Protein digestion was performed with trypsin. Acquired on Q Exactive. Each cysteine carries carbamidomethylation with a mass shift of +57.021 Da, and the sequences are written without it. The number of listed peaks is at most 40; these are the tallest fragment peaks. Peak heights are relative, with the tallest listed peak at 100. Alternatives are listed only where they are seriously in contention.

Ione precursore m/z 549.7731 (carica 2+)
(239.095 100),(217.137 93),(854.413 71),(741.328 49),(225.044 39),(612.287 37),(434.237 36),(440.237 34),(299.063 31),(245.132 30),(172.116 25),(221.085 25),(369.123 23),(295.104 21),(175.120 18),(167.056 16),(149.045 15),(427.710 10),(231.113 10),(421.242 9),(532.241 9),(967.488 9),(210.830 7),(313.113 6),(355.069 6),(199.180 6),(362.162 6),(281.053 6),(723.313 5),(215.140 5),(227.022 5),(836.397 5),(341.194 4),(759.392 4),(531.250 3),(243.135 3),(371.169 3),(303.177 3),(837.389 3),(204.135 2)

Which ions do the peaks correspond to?
- y1, 175.120
- y2, 303.177
- y3, 440.237
- y5, 612.287
- y6, 741.328
- y6++, 371.169
- y7, 854.413
- y7++, 427.710
- b2, 245.132
- y6-H2O, 723.313
- y6-H2O++, 362.162
- y7-H2O, 836.397
- y7-NH3, 837.389
- a2, 217.137
- internal IE-CO, 215.140
- internal IE, 243.135

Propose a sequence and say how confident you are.
MIIEGDHQR
Assignment confidence: 0.99

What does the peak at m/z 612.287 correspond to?
Peak m/z 612.287 -> y5: the last 5 residues (GDHQR), charge 1+.

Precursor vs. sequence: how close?
Theoretical m/z 549.7717; mass error +2.6 ppm.

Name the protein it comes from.
Cobalamin synthesis protein/P47K family protein (BruAb2_0247, Q579K0), residues 338 to 346.

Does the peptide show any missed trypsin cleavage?
No.